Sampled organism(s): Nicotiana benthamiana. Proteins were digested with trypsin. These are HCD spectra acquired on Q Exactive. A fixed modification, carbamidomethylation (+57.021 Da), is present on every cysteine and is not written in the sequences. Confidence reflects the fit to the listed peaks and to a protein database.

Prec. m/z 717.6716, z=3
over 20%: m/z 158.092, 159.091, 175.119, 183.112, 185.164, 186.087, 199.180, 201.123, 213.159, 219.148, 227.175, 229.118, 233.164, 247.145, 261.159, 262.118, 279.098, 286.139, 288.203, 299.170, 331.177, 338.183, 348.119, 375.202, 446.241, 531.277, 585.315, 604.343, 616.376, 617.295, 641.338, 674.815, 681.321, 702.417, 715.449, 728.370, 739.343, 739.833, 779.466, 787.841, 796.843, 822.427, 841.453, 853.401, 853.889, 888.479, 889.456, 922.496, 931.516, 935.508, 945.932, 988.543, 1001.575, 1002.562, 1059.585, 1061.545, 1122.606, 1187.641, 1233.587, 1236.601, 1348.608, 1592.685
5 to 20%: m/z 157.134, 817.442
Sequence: LFNAIDEN(+0.98)GDGYLSHSELR
Confidence: 0.99
Mods: deamidation on N8
Theoretical neutral mass: 2149.9916 Da
Precursor error: +0.6 ppm
Intensity explained: 38%
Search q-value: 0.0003
Observed mass: 2149.993 Da
Order taken from the database: L1-F2, G9-D10, G11-Y12, H15-E17
Peaks accounted for: y1-NH3 at 158.092 | y1 at 175.119 | a2 at 233.164 | b2 at 261.159 | y2 at 288.203 | internal NAI at 299.170 | internal LSH at 338.183 | b3 at 375.202 | b4 at 446.241 | y9 2+ at 531.277 | y11 2+ at 617.295 | y5 at 641.338 | y12 2+ at 674.815 | y6 at 728.370 | y13 2+ at 739.343 | y14-H2O 2+ at 787.841 | y14 2+ at 796.843 | y7 at 841.453 | y15 2+ at 853.401 | y17 2+ at 945.932 | y9 at 1061.545 | y11 at 1233.587 | y12 at 1348.608 | y14 at 1592.685